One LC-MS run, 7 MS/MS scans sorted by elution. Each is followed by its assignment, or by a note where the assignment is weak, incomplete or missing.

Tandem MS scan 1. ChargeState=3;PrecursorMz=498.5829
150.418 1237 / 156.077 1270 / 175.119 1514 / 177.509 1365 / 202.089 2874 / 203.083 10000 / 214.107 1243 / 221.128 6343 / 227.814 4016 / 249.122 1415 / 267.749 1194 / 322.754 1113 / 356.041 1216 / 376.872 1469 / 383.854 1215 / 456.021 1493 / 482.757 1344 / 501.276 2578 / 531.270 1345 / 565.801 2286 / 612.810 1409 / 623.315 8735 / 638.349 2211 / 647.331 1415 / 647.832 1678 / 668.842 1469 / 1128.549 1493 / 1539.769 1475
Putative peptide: TFDESGQIVGERR - strong
PTMs: none
Mass error: -0.1 ppm
Intensity explained: 34%
Identified fragments:
- 175.119: y1+
- 501.276: y9++
- 565.801: y10++
- 623.315: y11++
- 249.122: b2+
- 221.128: a2+

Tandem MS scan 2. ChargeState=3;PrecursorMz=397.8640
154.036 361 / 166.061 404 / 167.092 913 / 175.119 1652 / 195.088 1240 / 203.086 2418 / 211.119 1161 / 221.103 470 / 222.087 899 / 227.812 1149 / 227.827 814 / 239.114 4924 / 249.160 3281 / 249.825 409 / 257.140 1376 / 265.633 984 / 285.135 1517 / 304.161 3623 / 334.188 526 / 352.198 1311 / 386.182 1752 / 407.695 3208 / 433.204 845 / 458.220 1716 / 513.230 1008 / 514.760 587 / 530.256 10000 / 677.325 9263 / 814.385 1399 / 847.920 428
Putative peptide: YITHFPEER - very strong
PTMs: none
Mass error: -1.6 ppm
Intensity explained: 85%
Identified fragments:
- 175.119: y1+
- 304.161: y2+
- 433.204: y3+
- 530.256: y4+
- 265.633: y4++
- 677.325: y5+
- 814.385: y6+
- 407.695: y6++
- 458.220: y7++
- 514.760: y8++
- 513.230: y4-NH3+
- 249.160: a2+
- 211.119: internal-TH-CO
- 221.103: internal-TH-H2O
- 239.114: internal-TH
- 257.140: internal-HF-CO
- 285.135: internal-HF
- 334.188: internal-ITH-H2O
- 352.198: internal-ITH
- 386.182: internal-THF

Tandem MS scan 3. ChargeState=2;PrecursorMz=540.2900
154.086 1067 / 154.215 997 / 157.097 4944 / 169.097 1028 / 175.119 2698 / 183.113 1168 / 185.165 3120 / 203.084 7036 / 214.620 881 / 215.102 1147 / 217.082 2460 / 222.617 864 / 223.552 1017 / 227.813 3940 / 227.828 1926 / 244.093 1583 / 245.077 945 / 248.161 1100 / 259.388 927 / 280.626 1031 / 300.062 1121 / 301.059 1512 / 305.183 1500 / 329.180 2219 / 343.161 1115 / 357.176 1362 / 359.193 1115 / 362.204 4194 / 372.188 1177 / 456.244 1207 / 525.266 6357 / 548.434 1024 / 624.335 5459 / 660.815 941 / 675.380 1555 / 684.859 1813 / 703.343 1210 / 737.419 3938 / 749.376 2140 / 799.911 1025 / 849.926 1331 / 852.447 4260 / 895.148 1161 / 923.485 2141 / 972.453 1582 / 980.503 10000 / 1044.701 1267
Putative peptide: VDGLAVSFGSK - moderate / VDGALVSFGSK - very weak
Identified fragments (first sequence):
- 525.266: y5+
- 624.335: y6+
- 980.503: y10+
- 215.102: b2+
- 456.244: b5+
- 357.176: internal-DGLA

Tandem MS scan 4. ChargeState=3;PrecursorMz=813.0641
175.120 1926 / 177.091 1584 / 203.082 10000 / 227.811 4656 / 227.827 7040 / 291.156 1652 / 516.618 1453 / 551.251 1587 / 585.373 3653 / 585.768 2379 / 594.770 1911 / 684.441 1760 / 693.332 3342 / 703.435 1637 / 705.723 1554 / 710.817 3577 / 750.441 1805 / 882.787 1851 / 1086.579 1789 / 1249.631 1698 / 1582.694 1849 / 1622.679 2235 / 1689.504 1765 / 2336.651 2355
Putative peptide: [Gln->pyro-Glu]-QAVVHHTSGSNSYSAEDVPSIIR - strong
PTMs: cyclisation to pyroglutamate on the N-terminus
Mass error: +1.4 ppm
Intensity explained: 31%
Identified fragments:
- 175.120: y1+
- 585.373: y5+
- 684.441: y6+
- 1086.579: y10+
- 1249.631: y11+
- 551.251: b11++
- 594.770: b12++
- 585.768: b12-H2O++
- 710.817: b14-H2O++

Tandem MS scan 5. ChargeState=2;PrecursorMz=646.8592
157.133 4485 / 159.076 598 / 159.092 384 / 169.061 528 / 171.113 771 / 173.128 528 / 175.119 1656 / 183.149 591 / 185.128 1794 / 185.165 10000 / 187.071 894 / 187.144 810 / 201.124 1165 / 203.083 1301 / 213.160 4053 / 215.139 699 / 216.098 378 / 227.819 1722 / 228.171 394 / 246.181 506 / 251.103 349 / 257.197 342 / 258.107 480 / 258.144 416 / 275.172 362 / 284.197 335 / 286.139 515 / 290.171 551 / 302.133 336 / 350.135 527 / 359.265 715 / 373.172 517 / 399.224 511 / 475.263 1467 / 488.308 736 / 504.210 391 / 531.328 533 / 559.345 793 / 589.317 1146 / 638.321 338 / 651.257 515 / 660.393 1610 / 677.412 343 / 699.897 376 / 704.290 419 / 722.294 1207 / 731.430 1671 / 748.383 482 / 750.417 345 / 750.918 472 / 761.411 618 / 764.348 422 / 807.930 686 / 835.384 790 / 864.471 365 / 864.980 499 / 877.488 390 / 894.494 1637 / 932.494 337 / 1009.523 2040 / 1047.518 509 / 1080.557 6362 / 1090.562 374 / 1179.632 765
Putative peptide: LVADYATAELVK - very strong
PTMs: none
Mass error: +1.1 ppm
Intensity explained: 53%
Identified fragments:
- 246.181: y2+
- 359.265: y3+
- 488.308: y4+
- 559.345: y5+
- 660.393: y6+
- 731.430: y7+
- 894.494: y8+
- 1009.523: y9+
- 1080.557: y10+
- 1179.632: y11+
- 213.160: b2+
- 284.197: b3+
- 399.224: b4+
- 228.171: y2-H2O+
- 185.165: a2+
- 159.076: internal-AD-CO
- 171.113: internal-VA
- 187.071: internal-AD
- 286.139: internal-VAD
- 302.133: internal-TAE
- 350.135: internal-ADY
- 373.172: internal-ATAE

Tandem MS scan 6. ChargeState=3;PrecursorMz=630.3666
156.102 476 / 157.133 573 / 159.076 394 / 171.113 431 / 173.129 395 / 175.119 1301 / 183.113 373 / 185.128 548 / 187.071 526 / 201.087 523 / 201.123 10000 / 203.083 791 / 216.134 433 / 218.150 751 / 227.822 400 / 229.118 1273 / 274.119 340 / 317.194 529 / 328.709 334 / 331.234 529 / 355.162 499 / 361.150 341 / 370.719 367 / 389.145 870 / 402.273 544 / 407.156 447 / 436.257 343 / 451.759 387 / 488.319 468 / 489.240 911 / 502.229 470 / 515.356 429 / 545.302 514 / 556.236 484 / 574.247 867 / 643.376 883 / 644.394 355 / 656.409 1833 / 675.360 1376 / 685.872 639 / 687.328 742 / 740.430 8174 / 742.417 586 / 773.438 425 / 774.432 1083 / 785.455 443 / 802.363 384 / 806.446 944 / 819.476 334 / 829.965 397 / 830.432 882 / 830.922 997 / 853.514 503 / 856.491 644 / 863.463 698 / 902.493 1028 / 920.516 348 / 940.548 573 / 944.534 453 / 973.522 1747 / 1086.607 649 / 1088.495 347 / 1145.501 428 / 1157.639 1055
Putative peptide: LHVIIGDATLAEPATLVR - strong
PTMs: none
Mass error: -0.1 ppm
Intensity explained: 11%
Identified fragments:
- 175.119: y1+
- 488.319: y4+
- 656.409: y6+
- 328.709: y6++
- 785.455: y7+
- 856.491: y8+
- 819.476: b8+
- 920.516: b9+
- 451.759: b9-H2O++

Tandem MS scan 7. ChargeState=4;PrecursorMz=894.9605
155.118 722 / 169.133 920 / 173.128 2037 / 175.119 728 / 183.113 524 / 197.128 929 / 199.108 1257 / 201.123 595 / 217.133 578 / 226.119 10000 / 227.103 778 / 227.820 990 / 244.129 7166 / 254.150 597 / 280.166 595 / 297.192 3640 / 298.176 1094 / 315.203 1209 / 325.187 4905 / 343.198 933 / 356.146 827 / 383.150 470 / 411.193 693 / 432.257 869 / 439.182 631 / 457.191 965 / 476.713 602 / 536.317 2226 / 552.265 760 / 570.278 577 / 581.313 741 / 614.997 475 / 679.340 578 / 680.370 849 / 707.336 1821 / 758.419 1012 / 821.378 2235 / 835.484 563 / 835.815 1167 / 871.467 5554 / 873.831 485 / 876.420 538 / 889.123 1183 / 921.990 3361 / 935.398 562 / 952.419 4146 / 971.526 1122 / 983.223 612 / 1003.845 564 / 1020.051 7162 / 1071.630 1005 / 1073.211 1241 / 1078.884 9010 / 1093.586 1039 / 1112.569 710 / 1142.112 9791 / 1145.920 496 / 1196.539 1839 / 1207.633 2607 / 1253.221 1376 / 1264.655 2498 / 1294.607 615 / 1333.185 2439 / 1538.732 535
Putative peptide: AATVPEETIHNMPFPVTPEMVVDALRAVEAVSR - strong
PTMs: none
Mass error: +0.4 ppm
Intensity explained: 78%
Identified fragments:
- 175.119: y1+
- 432.257: y4+
- 1071.630: y10+
- 536.317: y10++
- 758.419: y14++
- 871.467: y16++
- 581.313: y16+++
- 921.990: y17++
- 614.997: y17+++
- 971.526: y18++
- 1020.051: y19++
- 680.370: y19+++
- 1093.586: y20++
- 1142.112: y21++
- 1207.633: y22++
- 1264.655: y23++
- 1333.185: y24++
- 889.123: y24+++
- 1078.884: y29+++
- 244.129: b3+
- 343.198: b4+
- 1294.607: b12+
- 1538.732: b14+
- 226.119: b3-H2O+
- 325.187: b4-H2O+
- 315.203: a4+
- 169.133: internal-VP-CO
- 173.128: internal-TV-CO
- 183.113: internal-TV-H2O
- 197.128: internal-VP
- 199.108: internal-TP
- 201.123: internal-TV
- 227.103: internal-PE
- 280.166: internal-TVP-H2O
- 298.176: internal-TVP
- 356.146: internal-PEE
- 383.150: internal-HNM
- 457.191: internal-PEET
- 570.278: internal-PEETI
- 707.336: internal-PEETIH

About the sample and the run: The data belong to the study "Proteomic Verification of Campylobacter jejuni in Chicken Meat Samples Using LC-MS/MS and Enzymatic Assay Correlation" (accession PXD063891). Bacterial colonies isolated from retail chicken meat, screened with a chromogenic hippuricase assay for Campylobacter jejuni, were analysed by shotgun proteomics to verify species identity. Isolates with both positive and negative enzymatic results were included. Experimental condition: material: bacterial colonies isolated from retail chicken meat; medium: selective agar, microaerobic, 37 °C; extract: whole-cell lysate, in-gel trypsin digest. enzyme=trypsin. Instrument: Orbitrap Exploris 240.